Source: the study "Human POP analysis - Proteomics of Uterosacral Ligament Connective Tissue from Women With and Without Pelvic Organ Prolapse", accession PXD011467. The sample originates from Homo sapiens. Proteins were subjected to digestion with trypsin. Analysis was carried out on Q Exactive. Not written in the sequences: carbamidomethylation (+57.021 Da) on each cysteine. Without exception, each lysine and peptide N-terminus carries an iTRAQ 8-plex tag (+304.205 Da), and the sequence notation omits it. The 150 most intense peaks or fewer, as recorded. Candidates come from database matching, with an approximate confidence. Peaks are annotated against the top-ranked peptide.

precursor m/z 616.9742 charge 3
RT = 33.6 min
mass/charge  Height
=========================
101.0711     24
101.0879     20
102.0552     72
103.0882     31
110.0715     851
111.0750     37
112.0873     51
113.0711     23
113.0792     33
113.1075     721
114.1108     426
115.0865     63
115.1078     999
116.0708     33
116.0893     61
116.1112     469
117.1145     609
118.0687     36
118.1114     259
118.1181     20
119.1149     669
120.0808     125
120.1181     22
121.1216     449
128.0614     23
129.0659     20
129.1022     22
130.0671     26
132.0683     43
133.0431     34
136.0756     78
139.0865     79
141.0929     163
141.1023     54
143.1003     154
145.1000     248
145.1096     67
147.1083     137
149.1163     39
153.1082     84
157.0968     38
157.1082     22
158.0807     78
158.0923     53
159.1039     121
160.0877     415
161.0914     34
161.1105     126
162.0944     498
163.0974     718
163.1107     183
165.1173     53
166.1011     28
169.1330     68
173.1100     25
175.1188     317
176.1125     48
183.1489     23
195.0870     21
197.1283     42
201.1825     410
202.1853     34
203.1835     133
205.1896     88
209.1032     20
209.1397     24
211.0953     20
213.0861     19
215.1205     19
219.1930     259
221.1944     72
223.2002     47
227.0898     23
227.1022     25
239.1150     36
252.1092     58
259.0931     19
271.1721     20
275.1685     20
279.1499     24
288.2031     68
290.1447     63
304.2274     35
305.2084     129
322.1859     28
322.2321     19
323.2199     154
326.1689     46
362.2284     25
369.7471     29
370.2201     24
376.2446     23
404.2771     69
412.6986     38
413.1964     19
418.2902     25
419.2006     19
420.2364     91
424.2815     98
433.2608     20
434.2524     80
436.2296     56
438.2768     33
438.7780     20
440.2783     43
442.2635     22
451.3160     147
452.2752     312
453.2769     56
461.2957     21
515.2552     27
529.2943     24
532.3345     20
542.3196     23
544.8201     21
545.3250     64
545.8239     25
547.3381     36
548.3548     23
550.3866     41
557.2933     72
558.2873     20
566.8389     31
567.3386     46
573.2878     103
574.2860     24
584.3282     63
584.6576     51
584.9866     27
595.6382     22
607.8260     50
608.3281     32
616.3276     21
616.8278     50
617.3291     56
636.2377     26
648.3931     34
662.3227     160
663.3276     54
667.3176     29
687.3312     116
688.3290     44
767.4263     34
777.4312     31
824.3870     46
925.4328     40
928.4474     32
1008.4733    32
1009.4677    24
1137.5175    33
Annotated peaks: y1 +R 175.1188; y2 +F 322.1859; y3 +N 436.2296; y4 +H 573.2878; y5 +N 687.3312; y6 +H 824.3870; y6^2 412.6986; y7 +T 925.4328; b1 +F 452.2752; b3 +PV 648.3931; b4 +E 777.4312; y1-H2O 157.1082; y1-NH3 158.0923; y3-NH3 419.2006; y8-CH4SO 1008.4733; y9-CH4SO 1137.5175; a1 424.2815; parent-CH4SO^3 595.6382; internal PVE 326.1689; immonium E 102.0552; immonium H 110.0715; immonium R-NH3 112.0873; reporter ion 113.1075; reporter ion 114.1108; reporter ion 115.1078; reporter ion 116.1112; reporter ion 117.1145; reporter ion 118.1114; reporter ion 118.1181; reporter ion 119.1149; reporter ion 120.1181; reporter ion 121.1216; immonium H isotope 111.0750; y6^2 isotope 413.1964; b1 isotope 453.2769; y4 isotope 574.2860; y5 isotope 688.3290; y8-CH4SO isotope 1009.4677
Peptide: FPVEM(+15.99)THNHNFR (99%)
Formula: C75[13C]7H121N24[15N]O22S
Error: -2.0 ppm
Cleavages seen: 10 of 11
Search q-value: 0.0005
Species: Homo sapiens
Measured neutral mass: 1847.901 Da
Order not fixed by the main ion series: P2-V3